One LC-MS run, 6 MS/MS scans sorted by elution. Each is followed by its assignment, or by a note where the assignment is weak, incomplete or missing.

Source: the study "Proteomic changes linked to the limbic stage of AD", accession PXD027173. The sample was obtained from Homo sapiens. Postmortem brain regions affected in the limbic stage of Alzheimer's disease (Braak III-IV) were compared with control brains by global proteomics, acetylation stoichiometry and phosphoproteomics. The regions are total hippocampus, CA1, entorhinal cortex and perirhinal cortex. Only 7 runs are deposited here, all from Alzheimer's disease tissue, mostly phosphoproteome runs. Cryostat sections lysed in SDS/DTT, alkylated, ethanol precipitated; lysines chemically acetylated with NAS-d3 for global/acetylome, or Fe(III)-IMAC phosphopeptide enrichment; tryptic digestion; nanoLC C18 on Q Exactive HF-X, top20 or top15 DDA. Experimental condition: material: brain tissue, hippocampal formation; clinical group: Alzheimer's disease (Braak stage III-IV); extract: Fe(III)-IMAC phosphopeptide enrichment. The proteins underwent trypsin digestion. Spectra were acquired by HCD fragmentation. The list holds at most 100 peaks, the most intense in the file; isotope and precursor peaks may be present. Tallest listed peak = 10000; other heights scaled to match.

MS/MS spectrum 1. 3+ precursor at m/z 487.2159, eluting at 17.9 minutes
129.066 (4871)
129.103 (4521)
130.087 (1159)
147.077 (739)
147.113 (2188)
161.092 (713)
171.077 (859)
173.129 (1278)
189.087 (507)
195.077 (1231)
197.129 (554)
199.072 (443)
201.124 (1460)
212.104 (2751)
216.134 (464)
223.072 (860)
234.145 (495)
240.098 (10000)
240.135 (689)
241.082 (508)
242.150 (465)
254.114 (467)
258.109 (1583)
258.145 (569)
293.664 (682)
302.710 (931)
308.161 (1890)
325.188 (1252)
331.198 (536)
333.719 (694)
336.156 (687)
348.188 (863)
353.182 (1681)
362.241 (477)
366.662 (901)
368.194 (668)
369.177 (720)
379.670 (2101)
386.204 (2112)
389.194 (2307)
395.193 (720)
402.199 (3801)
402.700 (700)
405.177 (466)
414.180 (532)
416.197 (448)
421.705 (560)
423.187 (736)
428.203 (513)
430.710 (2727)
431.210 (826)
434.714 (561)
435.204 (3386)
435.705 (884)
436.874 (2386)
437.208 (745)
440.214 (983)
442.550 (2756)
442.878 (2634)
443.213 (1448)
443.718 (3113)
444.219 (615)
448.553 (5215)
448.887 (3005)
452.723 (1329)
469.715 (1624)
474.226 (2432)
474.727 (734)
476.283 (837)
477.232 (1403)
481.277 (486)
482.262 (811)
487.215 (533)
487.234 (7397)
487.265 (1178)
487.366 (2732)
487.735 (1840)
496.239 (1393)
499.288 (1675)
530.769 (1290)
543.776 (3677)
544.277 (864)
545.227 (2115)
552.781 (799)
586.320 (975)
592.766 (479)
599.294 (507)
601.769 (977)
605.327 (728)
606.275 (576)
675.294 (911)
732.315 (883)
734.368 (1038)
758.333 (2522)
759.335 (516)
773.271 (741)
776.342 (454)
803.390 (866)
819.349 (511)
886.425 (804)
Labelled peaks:
147.113  y1 +K
362.241  y3 +SK
476.283  y4 +N
605.327  y5 +E
734.368  y6 +E
545.227  y9++ +STS[Phospho]
601.769  y10++ +L
258.109  b2 +EQ
129.103  y1-H2O
130.087  y1-NH3
803.390  y7-H3PO4
402.199  y7-H3PO4++
452.723  y8-H3PO4++
496.239  y9-H3PO4++
552.781  y10-H3PO4++
592.766  y10-H2O++
240.098  b2-H2O
241.082  b2-NH3
353.182  b3-H2O
440.214  b4-H2O
487.215  p+++
402.700  y7-H3PO4++ M+1
Candidate: EQLSTS[Phospho]EENSKK
How sure: high
Monoisotopic mass: 1458.6239 Da
Explained intensity: 26%
Cleavages seen: 7 of 11

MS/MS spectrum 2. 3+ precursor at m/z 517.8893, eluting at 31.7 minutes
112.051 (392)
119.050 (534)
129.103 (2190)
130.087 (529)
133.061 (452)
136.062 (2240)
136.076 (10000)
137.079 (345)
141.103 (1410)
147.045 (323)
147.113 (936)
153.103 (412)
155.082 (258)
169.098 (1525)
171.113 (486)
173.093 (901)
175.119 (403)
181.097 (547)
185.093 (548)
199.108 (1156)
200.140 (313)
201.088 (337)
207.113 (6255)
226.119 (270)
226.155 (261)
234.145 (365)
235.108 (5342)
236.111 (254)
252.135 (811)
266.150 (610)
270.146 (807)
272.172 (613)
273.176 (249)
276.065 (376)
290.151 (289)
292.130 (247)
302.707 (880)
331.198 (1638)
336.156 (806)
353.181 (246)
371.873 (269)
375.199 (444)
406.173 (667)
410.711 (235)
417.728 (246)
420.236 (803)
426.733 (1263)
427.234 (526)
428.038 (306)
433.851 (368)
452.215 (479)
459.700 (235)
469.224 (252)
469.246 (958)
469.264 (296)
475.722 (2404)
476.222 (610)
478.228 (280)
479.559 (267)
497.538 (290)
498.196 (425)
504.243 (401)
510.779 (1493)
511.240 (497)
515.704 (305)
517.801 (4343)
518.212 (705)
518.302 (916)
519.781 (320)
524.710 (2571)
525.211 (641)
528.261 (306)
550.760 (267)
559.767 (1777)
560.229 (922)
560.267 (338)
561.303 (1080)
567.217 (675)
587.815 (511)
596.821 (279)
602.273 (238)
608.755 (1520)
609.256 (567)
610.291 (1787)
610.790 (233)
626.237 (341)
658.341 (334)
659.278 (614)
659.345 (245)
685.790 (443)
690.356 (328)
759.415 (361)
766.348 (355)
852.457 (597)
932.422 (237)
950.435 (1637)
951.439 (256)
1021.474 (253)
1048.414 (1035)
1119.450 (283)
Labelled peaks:
147.113  y1 +K
234.145  y2 +S
331.198  y3 +P
498.196  y4 +S[Phospho]
1048.414  y9
524.710  y9++
1119.450  y10 +A
560.229  y10++
608.755  y11++ +P
406.173  y11+++
659.278  y12++ +T
235.108  b2 +YA
336.156  b3 +T
504.243  b5 +PA
129.103  y1-H2O
130.087  y1-NH3
567.217  y5-H3PO4
766.348  y7-H3PO4
950.435  y9-H3PO4
475.722  y9-H3PO4++
515.704  y9-H2O++
1021.474  y10-H3PO4
511.240  y10-H3PO4++
559.767  y11-H3PO4++
610.291  y12-H3PO4++
685.790  y13-H2O++
207.113  a2
141.103  internal PA-CO
155.082  internal AT-H2O
169.098  internal PA
171.113  internal TP-CO
173.093  internal AT
181.097  internal TP-H2O
185.093  internal PS
199.108  internal TP
200.140  internal AK
252.135  internal ATP-H2O
266.150  internal PAP
270.146  internal ATP
353.181  internal PAPS
136.076  Imm-Y
137.079  Imm-Y M+1
236.111  b2 M+1
476.222  y9-H3PO4++ M+1
525.211  y9++ M+1
560.267  y11-H3PO4++ M+1
609.256  y11++ M+1
610.790  y12-H3PO4++ M+1
951.439  y9-H3PO4 M+1
Candidate: YATPAPSAKS[Phospho]S[Phospho]PSK
How sure: high
Monoisotopic mass: 1550.6419 Da
Explained intensity: 67%
Cleavages seen: 8 of 13

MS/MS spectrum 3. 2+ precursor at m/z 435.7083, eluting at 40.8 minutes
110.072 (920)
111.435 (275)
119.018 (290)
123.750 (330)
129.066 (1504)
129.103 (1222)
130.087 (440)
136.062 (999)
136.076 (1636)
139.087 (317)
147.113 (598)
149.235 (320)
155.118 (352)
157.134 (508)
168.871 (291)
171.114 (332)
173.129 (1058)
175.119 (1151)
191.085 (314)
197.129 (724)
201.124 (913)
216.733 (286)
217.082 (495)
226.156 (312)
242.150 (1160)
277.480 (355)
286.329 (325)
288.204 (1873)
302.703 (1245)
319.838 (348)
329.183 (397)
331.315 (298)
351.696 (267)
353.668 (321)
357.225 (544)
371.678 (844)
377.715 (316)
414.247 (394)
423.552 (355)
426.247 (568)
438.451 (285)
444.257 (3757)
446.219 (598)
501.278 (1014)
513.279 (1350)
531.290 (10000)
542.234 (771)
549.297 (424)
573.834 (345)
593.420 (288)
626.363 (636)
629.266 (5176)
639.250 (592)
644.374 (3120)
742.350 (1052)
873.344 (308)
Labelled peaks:
175.119  y1 +R
288.204  y2 +L
542.234  y4 +SS[Phospho]
629.266  y5 +S
742.350  y6 +L
371.678  y6++
129.066  b2 +GA
242.150  b3 +L
329.183  b4 +S
357.225  y3-H3PO4
444.257  y4-H3PO4
531.290  y5-H3PO4
644.374  y6-H3PO4
173.129  internal LS-CO
201.124  internal LS
Candidate: GALSSS[Phospho]LR
How sure: high
Monoisotopic mass: 869.4008 Da
Explained intensity: 61%
Cleavages seen: 5 of 7

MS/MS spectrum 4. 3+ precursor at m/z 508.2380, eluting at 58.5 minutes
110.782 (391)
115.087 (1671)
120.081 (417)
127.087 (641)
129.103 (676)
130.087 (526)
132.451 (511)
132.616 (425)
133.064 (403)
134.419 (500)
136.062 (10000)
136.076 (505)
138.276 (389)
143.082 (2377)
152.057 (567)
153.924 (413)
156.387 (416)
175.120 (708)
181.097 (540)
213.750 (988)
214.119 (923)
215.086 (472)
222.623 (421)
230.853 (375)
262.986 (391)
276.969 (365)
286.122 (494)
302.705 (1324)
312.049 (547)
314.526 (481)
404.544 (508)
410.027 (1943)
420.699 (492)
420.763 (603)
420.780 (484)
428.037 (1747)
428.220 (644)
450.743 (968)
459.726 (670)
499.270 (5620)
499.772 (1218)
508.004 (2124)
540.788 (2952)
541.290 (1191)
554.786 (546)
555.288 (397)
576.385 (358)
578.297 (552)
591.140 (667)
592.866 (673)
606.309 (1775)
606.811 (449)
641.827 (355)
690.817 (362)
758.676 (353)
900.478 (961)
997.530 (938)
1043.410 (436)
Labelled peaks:
175.120  y1 +R
900.478  y7
450.743  y7++
997.530  y8 +P
499.270  y8++
690.817  y11++ +AMT[Phospho]
143.082  b2 +AA
214.119  b3 +A
540.788  y9-H3PO4++
606.309  y10-H3PO4++
641.827  y11-H3PO4++
115.087  a2
499.772  y8++ M+1
541.290  y9-H3PO4++ M+1
606.811  y10-H3PO4++ M+1
Candidate: AAAMT[Phospho]PPEEELKR
How sure: very high
Monoisotopic mass: 1521.6898 Da
Explained intensity: 38%
Cleavages seen: 5 of 12

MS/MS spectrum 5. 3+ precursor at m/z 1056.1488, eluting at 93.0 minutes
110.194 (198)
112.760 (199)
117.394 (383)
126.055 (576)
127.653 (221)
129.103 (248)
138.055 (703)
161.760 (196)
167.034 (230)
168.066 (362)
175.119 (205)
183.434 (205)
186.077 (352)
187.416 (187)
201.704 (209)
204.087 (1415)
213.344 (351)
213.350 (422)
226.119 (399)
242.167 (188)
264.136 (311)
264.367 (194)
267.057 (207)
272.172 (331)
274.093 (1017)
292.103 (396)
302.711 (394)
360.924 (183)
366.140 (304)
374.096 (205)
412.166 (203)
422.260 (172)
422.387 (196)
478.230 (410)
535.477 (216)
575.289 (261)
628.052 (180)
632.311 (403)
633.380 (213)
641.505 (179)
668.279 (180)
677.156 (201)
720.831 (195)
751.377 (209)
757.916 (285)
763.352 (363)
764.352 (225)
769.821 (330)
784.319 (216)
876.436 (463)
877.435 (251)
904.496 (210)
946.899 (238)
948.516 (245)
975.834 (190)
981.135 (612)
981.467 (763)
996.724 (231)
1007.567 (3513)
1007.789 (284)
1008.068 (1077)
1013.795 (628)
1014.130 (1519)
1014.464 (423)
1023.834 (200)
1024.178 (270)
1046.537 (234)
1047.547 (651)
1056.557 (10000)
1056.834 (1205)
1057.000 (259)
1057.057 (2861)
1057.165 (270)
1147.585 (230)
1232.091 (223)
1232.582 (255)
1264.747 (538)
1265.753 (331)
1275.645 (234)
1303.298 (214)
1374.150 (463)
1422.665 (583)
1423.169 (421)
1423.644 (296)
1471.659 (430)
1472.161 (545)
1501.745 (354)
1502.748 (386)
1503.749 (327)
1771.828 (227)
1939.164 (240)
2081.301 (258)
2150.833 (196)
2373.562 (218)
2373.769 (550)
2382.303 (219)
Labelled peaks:
175.119  y1 +R
575.289  y7
632.311  y8 +G
763.352  y9 +M
876.436  y10 +L
1046.537  y12 +GL
1147.585  y13 +T
1275.645  y14 +Q
1501.745  y16 +PE
751.377  y16++
226.119  b3 +GAP
1232.091  y26-H3PO4++
764.352  y9 M+1
877.435  y10 M+1
1232.582  y26-H3PO4++ M+1
1502.748  y16 M+1
1503.749  y16 M+2
Candidate: GAPPPGEPGLS[Phospho]HSGSEQPEQTGLLMGGASGGAR
How sure: very low
Alternatives: GAPPPGEPGLSHS[Phospho]GSEQPEQTGLLMGGASGGAR [very low]; GAPPPGEPGLSHSGS[Phospho]EQPEQTGLLMGGASGGAR [very low]

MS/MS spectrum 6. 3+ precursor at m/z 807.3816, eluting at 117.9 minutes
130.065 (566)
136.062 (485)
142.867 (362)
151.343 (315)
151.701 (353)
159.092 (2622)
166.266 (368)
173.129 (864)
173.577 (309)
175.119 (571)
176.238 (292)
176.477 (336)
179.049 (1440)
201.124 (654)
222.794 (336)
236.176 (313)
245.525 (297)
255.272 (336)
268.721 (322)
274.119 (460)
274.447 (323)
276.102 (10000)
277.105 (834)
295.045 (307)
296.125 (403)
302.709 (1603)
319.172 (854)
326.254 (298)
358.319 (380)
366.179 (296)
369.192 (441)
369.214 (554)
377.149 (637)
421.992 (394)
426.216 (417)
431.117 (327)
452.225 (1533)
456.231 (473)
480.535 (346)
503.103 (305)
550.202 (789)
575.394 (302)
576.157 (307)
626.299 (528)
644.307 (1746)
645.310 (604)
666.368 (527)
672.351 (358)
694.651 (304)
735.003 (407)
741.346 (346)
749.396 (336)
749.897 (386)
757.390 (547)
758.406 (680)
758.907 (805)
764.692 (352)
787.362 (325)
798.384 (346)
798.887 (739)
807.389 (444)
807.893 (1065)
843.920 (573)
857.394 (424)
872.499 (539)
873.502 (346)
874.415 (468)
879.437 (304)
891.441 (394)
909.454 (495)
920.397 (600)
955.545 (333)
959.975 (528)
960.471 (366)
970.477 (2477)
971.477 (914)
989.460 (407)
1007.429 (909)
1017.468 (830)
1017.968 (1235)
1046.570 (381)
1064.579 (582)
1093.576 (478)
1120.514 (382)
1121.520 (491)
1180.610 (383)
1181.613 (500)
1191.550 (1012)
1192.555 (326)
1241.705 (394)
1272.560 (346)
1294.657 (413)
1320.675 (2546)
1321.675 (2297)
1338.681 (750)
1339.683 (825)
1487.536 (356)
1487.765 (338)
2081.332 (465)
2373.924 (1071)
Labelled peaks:
175.119  y1 +R
319.172  y3 +SG
456.231  y4 +H
666.368  y6 +PI
920.397  y8 +SS[Phospho]
1007.429  y9 +S
1120.514  y10 +L
1191.550  y11 +A
1017.468  y19++
201.124  b2 +LS
909.454  y9-H3PO4
1093.576  y11-H3PO4
369.192  b3-H2O
426.216  b4-H2O
173.129  a2
159.092  Imm-W
1017.968  y19++ M+1
1121.520  y10 M+1
1192.555  y11 M+1
Candidate: LSWGTENLDNVALSSS[Phospho]PIHSGR
How sure: moderate
Alternatives: LSWGTENLDNVALSS[Phospho]SPIHSGR [very low]